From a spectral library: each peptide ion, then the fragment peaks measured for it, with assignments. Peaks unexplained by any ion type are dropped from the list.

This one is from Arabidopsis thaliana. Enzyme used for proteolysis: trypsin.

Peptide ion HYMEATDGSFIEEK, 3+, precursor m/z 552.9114
m/z 561.214 (100) = b(4),
m/z 301.130 (70) = b(2),
m/z 387.186 (69) = y(3)-H2O,
m/z 518.283 (59) = y(4),
m/z 632.249 (55) = b(5),
m/z 414.156 (50) = b(3)-H2O,
m/z 809.404 (49) = y(7),
m/z 665.351 (46) = y(5),
m/z 405.198 (45) = y(3),
m/z 924.426 (39) = y(8),
m/z 276.154 (38) = y(2),
m/z 273.136 (34) = a(2),
m/z 243.133 (27) = internal IE,
m/z 215.138 (14) = internal IE-CO,
m/z 432.168 (14) = b(3),
m/z 147.113 (14) = y(1),
m/z 358.145 (13) = b(6)-H2O++,
m/z 752.377 (12) = y(6)
Confidence: 99%

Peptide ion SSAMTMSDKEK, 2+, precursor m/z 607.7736
m/z 838.397 (100) = y(7),
m/z 228.098 (53) = b(3)-H2O,
m/z 969.438 (50) = y(8),
m/z 737.349 (40) = y(6),
m/z 246.109 (33) = b(3),
m/z 1040.475 (29) = y(9),
m/z 157.061 (18) = b(2)-H2O,
m/z 520.737 (15) = y(9)++,
m/z 276.156 (14) = y(2),
m/z 598.766 (12) = precursor-H2O++,
m/z 564.256 (12) = y(10)++,
m/z 820.386 (10) = y(7)-H2O,
m/z 404.249 (10) = y(3),
m/z 258.144 (8) = y(2)-H2O,
m/z 485.224 (8) = y(8)++,
m/z 460.191 (7) = b(5)-H2O,
m/z 205.099 (6) = internal MT-CO,
m/z 519.275 (6) = y(4),
m/z 511.732 (4) = y(9)-H2O++,
m/z 951.420 (4) = y(8)-H2O,
m/z 476.213 (3) = y(8)-H2O++,
m/z 203.085 (3) = internal AM,
m/z 233.095 (3) = internal MT,
m/z 419.704 (3) = y(7)++
Confidence: 99%

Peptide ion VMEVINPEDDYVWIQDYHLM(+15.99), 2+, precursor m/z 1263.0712
m/z 1839.780 (100) = y(14),
m/z 360.157 (57) = b(3),
m/z 1121.503 (43) = y(8),
m/z 1953.817 (42) = y(15),
m/z 459.225 (32) = b(4),
m/z 1775.783 (29) = y(14)-CH4SO,
m/z 935.424 (22) = y(7),
m/z 822.340 (20) = y(6),
m/z 231.113 (16) = b(2),
m/z 2066.891 (15) = y(16),
m/z 1220.573 (15) = y(9),
m/z 1889.833 (13) = y(15)-CH4SO,
m/z 203.121 (13) = a(2),
m/z 1383.635 (11) = y(10),
m/z 473.239 (11) = internal MEVI,
m/z 1613.688 (10) = y(12),
m/z 579.257 (10) = y(4),
m/z 1057.505 (10) = y(8)-CH4SO,
m/z 694.284 (10) = y(5),
m/z 416.196 (9) = y(3),
m/z 920.389 (9) = y(14)++,
m/z 1498.661 (9) = y(11),
m/z 431.229 (9) = a(4),
m/z 686.352 (8) = b(6),
m/z 261.089 (8) = internal ME,
m/z 572.310 (8) = b(5),
m/z 805.314 (7) = y(6)-NH3,
m/z 719.286 (7) = internal PEDDYV,
m/z 457.154 (7) = internal PEDD,
m/z 1742.738 (5) = y(13),
m/z 2002.906 (5) = y(16)-CH4SO,
m/z 201.123 (5) = internal EV-CO,
m/z 229.117 (5) = internal EV
Confidence: 98%